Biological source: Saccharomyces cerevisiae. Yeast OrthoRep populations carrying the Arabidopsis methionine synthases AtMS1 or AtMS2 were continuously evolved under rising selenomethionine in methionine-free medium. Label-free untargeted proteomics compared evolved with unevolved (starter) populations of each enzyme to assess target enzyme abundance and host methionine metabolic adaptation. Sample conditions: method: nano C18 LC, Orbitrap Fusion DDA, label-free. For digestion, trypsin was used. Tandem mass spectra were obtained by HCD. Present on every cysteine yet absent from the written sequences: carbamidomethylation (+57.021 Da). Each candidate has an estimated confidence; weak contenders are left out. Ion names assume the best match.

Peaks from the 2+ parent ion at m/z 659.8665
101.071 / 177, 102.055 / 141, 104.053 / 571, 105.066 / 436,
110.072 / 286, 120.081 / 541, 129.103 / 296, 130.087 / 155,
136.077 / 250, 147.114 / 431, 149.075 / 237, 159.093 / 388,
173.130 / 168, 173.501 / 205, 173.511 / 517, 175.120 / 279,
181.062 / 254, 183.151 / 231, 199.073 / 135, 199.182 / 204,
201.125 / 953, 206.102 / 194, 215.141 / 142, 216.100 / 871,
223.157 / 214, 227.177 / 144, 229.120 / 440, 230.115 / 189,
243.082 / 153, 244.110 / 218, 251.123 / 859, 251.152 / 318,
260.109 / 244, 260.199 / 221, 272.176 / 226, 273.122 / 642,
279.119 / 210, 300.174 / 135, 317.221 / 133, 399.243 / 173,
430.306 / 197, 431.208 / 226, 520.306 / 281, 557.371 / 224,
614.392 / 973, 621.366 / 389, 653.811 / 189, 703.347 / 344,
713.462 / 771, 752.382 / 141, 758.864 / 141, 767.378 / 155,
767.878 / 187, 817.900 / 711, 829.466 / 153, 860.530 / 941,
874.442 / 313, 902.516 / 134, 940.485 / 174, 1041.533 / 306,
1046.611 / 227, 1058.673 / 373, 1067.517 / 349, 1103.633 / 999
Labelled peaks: 147.114 -> y1, 260.199 -> y2, 557.371 -> y5, 614.392 -> y6, 713.462 -> y7, 860.530 -> y8, 1046.611 -> y9, 1103.633 -> y10, 216.100 -> b2, 273.122 -> b3, 129.103 -> y1-H2O, 130.087 -> y1-NH3, 199.073 -> b2-NH3, 1041.533 -> b10-H2O, 101.071 -> imm Q, 120.081 -> imm F, 159.093 -> imm W
Proposed sequence: SQGWFVGPTVIK - high
Elemental formula: C63H95N15O16; Precursor mass error: +7.8 ppm; Intensity explained: 39%; Bonds covered: 8 of 11; Protein: Delta-1-pyrroline-5-carboxylate dehydrogenase, mitochondrial (PUT2, P07275); Protein positions: 435-446; Taxon: Saccharomyces cerevisiae; Observed mass: 1317.718 Da; Order not shown by the fragments: S1-Q2, P8-V10